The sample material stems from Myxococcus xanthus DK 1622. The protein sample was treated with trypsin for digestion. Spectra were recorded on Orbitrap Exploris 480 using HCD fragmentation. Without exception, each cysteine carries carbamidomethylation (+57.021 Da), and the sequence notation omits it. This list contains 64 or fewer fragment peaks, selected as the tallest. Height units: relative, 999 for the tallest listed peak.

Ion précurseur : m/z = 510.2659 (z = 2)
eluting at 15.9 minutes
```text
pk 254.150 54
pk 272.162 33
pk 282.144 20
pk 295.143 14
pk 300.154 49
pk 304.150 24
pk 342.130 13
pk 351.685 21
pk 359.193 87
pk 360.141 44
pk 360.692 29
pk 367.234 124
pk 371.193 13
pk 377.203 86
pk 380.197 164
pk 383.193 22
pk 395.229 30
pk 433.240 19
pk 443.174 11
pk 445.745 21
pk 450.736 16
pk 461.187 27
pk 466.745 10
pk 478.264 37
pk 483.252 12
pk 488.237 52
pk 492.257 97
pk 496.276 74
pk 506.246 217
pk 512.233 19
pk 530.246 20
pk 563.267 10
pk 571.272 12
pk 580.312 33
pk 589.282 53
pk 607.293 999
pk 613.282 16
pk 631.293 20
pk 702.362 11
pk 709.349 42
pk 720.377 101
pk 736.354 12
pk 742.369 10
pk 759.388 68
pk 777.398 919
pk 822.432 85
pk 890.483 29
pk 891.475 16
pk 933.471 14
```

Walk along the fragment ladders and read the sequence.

Precursor m/z 510.2659 at 2+ works out to 1018.517 Da neutral mass.

The y ions, taken from the C-terminus, build up from water plus a proton (19.018):
y 377.203: +358.185 = an unassigned stretch
y 506.246: +129.043 = E
y 607.293: +101.047 = T
y 720.377: +113.084 = L/I
y 777.398: +57.021 = G
y 890.483: +113.085 = L/I
The last y ion falls 129.04 short of MH+, which corresponds to E

That gives ELGLTE(358.185 Da); these steps do not settle the rest. Each L may be isoleucine.

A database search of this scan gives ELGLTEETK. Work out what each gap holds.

358.185 = ETK (calculated 358.185)
The whole peptide comes to 1018.518 Da, against 1018.517 measured.

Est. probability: 99%
What each peak is:
| m/z | ion |
|---|---|
| 272.16 | a3 |
| 282.14 | b3-H2O |
| 295.14 | y5-H2O++ |
| 300.15 | b3 |
| 304.15 | y5++ |
| 342.13 | int(TEE-H2O) |
| 351.69 | y6-H2O++ |
| 359.19 | y3-H2O |
| 360.14 | int(TEE) |
| 360.69 | y6++ |
| 377.20 | y3 |
| 380.20 | y7-H2O++ |
| 395.23 | b4-H2O |
| 445.75 | y8++ |
| 461.19 | int(TEET) |
| 488.24 | y4-H2O |
| 496.28 | b5-H2O |
| 506.25 | y4 |
| 589.28 | y5-H2O |
| 607.29 | y5 |
| 702.36 | y6-H2O |
| 720.38 | y6 |
| 759.39 | y7-H2O |
| 777.40 | y7 |
| 890.48 | y8 |